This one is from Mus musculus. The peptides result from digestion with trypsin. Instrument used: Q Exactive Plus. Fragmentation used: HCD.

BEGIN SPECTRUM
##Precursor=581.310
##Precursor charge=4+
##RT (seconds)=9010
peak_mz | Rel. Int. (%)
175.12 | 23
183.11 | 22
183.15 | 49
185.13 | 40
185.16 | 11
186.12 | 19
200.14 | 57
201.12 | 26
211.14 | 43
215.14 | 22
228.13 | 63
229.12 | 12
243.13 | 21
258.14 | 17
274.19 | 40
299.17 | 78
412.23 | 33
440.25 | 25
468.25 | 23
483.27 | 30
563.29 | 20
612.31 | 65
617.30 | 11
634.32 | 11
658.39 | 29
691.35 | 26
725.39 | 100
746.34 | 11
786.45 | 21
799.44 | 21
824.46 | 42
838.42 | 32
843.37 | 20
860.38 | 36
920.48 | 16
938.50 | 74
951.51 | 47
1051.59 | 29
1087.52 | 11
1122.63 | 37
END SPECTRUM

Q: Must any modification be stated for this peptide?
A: Modifications to report: none.

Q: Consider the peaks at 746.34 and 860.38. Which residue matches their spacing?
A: They sit 114.04 apart, and that matches asparagine (N) (residue mass 114.04).

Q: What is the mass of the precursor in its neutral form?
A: It comes to 2321.211 Da, via (m/z − 1.00728) × 4.

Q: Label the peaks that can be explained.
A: 725.39 [y6] | 299.17 [int(NIA)] | 938.50 [y8] | 612.31 [y5] | 228.13 [int(NL)] | 200.14 [int(NL-CO)] | 824.46 [y7] | 185.13 [int(IA)] | 1122.63 [y10] | 860.38 [b7] | 412.23 [y3] | 483.27 [y4] | 1051.59 [y9] | 201.12 [int(DL-CO)] | 215.14 [int(LE-CO)] | 243.13 [int(LE)] | 843.37 [b7-NH3] | 258.14 [y2-NH3] | 920.48 [b16 2+] | 229.12 [int(DL)] | 1087.52 [b9] | 617.30 [b5] | 746.34 [b6]

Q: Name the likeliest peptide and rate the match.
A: MKDLEENLNIAINVIEAHQK (confident)

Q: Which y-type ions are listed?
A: y3, y4, y5, y6, y7, y8, y9 and y10.

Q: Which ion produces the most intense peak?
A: Assignment for m/z 725.39: y6, i.e. the last 6 residues (IEAHQK), charge 1+.

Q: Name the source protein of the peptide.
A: Ataxin-10 (Atxn10, P28658), residues 190 to 209.

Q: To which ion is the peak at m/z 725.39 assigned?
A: The peak at m/z 725.39 belongs to y6, i.e. the last 6 residues (IEAHQK), charge 1+.